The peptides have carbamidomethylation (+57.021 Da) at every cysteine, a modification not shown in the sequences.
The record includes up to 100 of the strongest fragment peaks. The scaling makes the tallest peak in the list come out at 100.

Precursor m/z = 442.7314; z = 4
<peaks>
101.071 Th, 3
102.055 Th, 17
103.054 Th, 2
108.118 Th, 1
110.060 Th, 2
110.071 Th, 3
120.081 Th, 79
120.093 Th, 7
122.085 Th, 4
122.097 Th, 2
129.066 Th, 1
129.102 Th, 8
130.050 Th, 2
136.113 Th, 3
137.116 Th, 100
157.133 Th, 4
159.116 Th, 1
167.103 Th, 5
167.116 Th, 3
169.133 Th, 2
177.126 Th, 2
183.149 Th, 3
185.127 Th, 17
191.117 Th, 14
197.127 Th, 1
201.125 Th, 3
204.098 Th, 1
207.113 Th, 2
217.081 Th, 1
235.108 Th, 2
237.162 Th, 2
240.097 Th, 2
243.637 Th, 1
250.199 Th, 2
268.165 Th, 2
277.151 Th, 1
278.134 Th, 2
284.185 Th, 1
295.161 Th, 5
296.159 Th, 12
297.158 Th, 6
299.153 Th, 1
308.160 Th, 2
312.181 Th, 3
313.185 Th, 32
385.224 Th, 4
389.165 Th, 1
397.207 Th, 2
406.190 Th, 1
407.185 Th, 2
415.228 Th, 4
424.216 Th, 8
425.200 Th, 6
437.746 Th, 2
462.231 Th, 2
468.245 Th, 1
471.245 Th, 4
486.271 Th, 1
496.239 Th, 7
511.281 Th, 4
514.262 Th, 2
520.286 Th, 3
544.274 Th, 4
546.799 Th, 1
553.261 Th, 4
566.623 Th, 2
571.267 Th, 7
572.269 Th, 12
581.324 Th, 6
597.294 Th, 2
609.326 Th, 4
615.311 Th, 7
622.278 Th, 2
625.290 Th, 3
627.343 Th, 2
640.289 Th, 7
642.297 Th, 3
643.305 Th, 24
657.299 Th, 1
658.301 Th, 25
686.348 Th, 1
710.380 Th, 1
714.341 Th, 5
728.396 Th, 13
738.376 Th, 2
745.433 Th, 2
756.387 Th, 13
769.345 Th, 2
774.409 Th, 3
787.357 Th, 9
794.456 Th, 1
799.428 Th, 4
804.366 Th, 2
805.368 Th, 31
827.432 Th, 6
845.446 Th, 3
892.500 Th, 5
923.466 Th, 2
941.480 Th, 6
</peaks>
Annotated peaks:
ion	m/z
y1 +R[Label:13C(6)15N(4)]	185.127
y2 +Q	313.185
y4 +EE	571.267
y5 +S	658.301
y6 +F	805.368
y7 +K[Label:13C(6)15N(2)]	941.480
y7^2	471.245
b3 +AFR[Label:13C(6)15N(4)]	385.224
b4 +E	514.262
b5 +E	643.305
b6 +A	714.341
b7 +I	827.432
y1-H2O	167.116
y2-NH3	296.159
y3-H2O	424.216
y3-NH3	425.200
y4-H2O	553.261
y5-H2O	640.289
y6-H2O	787.357
y7-H2O	923.466
y7-H2O^2	462.231
b5-H2O	625.290
b9-H2O^2	546.799
a2	191.117
a4	486.271
a5	615.311
a6	686.348
a7	799.428
int(FS-CO)	207.113
int(SE)	217.081
int(FS)	235.108
int(IK[Label:13C(6)15N(2)])	250.199
int(K[Label:13C(6)15N(2)]F)	284.185
int(R[Label:13C(6)15N(4)]EEA)	496.239
int(FR[Label:13C(6)15N(4)]EE)	572.269
Q immonium	101.071
E immonium	102.055
F immonium	120.081
Call: AFR[Label:13C(6)15N(4)]EEAIK[Label:13C(6)15N(2)]FSEEQR[Label:13C(6)15N(4)]
Posterior probability: 99%
Runners-up: none close
Calculated monoisotopic mass: 1766.8946 Da
Matched intensity: 57%
Bond coverage: 10 of 13
Protein: X-ray repair cross-complementing protein 5 (XRCC5, P13010)
Location: 641-654
Taxon: Homo sapiens

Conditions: The sample is from Homo sapiens. Recorded for this sample: strain: HEK293T; material: nuclear extract pull-down; extract: mononucleosome pull-down, in-gel digest; bait: H2AK119ub1 mononucleosome and unmodified H2A mononucleosome mixed. Protease used: trypsin. Run on Q Exactive, fragmented with HCD.